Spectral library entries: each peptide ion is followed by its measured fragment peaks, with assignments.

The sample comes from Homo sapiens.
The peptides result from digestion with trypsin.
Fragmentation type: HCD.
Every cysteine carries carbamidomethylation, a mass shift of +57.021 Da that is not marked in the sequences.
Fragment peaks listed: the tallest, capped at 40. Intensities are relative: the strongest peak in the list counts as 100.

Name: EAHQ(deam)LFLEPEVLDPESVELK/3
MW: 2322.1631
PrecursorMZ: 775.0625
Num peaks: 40
147.113 5 y1
199.107 18 int. EP-CO
227.102 66 int. EP
260.196 8 y2
298.175 6
326.170 29 int. PEV
328.185 5 int. VLD
338.142 10 b3
371.228 5 y3-H2O
389.239 7 y3
401.220 19 y7^2
439.256 5 int. PEVL
467.187 14 b4
542.245 10 int. PESVE
554.281 21 int. PEVLD
562.261 6 b5-H2O
575.340 12 y5
580.272 22 b5
598.291 7
655.328 5 int. PESVEL
657.269 6
677.857 21 y12^2
704.380 6 y6
709.332 9 b6-H2O
727.340 31 b6
770.359 6
801.434 100 y7
822.414 6 b7-H2O
840.424 33 b7
916.461 50 y8
941.473 5 a8
951.458 9 b8-H2O
968.482 9
969.468 71 b8
1029.545 42 y9
1128.614 18 y10
1195.564 17 b10
1257.660 5 y11
1294.629 5 b11
1354.709 10 y12
How sure: 99%